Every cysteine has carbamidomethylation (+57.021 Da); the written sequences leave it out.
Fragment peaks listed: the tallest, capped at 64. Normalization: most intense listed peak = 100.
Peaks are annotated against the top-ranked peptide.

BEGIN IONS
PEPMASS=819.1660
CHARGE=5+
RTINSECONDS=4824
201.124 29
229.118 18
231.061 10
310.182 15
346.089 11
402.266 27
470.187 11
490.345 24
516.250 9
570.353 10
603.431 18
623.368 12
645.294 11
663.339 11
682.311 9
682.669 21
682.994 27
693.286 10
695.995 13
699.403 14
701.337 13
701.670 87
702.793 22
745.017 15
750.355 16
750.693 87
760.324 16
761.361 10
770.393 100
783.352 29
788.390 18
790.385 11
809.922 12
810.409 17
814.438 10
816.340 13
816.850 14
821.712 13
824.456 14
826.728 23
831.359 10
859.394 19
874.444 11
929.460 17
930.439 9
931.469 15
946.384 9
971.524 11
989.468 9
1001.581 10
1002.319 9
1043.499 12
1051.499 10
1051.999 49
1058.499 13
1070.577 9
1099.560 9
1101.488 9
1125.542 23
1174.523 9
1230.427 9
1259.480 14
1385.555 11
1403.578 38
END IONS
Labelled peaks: y(2) = 310.182 | y(4)^3+ = 201.124 | y(10)^2+ = 623.368 | y(13)^2+ = 809.922 | y(14)^2+ = 874.444 | y(15)^2+ = 931.469 | y(19)^2+ = 1174.523 | y(19)^3+ = 783.352 | y(21)^3+ = 859.394 | b(4) = 402.266 | b(6) = 570.353 | b(7) = 699.403 | b(8) = 814.438 | b(9) = 929.460 | b(10) = 1058.499 | b(13) = 1403.578 | b(15)^2+ = 816.340 | y(18)-H3PO4^2+ = 1051.999 | y(19)-H3PO4^2+ = 1125.542 | b(13)-H2O = 1385.555 | b(13)-H2O^2+ = 693.286 | internal DDD = 346.089
Top candidate: K[+4.0251]PATPAEDDEDDDIDLFGS[+79.9663]DNEEEDK[+4.0251]EAAQLR[+6.0201]EER[+6.0201] [near certain, 99%]
Calculated mass: 4090.7931 Da; Intensity explained: 33%; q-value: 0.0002; From protein: Elongation factor 1-delta (EEF1D, P29692); Precursor neutral mass: 4090.794 Da; Residues whose order the peaks leave open: K1-T4, P5-A6, F17-D20, E23-D25, K26-L31, R32-E33, E34-R35

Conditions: Source organism: Homo sapiens. Sample details: strain: Jurkat (CD22BBz CAR clone) co-incubated with NALM6; material: cells; time: 15 min co-incubation; extract: phosphopeptides (TiO2 and Fe-NTA enrichment); fraction: high pH fraction 11. Protease for the digest: trypsin. Fragment spectra were generated by HCD and measured on Q Exactive HF-X.